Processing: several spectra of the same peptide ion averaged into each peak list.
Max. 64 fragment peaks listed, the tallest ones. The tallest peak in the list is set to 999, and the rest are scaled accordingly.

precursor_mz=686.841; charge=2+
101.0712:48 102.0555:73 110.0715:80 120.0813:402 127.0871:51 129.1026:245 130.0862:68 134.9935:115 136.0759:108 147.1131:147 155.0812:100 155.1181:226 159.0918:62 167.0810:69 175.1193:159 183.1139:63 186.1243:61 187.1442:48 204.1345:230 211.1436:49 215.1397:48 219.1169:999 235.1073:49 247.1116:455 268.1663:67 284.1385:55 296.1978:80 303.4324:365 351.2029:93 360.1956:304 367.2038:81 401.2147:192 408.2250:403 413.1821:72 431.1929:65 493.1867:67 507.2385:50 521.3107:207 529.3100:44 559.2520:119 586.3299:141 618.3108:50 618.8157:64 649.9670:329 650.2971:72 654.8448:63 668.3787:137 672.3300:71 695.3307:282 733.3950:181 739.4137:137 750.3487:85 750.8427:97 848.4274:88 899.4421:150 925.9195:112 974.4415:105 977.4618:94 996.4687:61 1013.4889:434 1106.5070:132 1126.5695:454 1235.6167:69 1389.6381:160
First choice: M(+15.99)VINC(+57.02)AFIGFGK
How sure: 99%
Other contenders: -
PTMs: oxidation on M1 and carbamidomethylation on C5; Chemical formula: C62H97N15O16S2; Share of listed intensity explained: 54%; Backbone bonds with an ion: 10 of 11; Protein match: Uncharacterized oxidoreductase YhhX (yhhX, P46853); Residues: 1-12; Taxon: Escherichia coli
Fragment ions: y1 147.11 | y2 204.13 | y3 351.20 | y4 408.23 | y5 521.31 | y6 668.38 | y7 739.41 | y8 899.44 | y9 1013.49 | y10 1126.57 | b2 247.11 | b3 360.20 | y1-H2O 129.10 | y1-NH3 130.09 | y2-H2O 186.12 | y9-NH3 996.47 | b2-CH4SO 183.11 | b3-CH4SO 296.20 | a2 219.12 | prec-CH4SO++ 654.84 | int(NC(+57.02)AF) 493.19 | F immonium 120.08

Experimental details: Sample: Escherichia coli. Fragmentation type: HCD.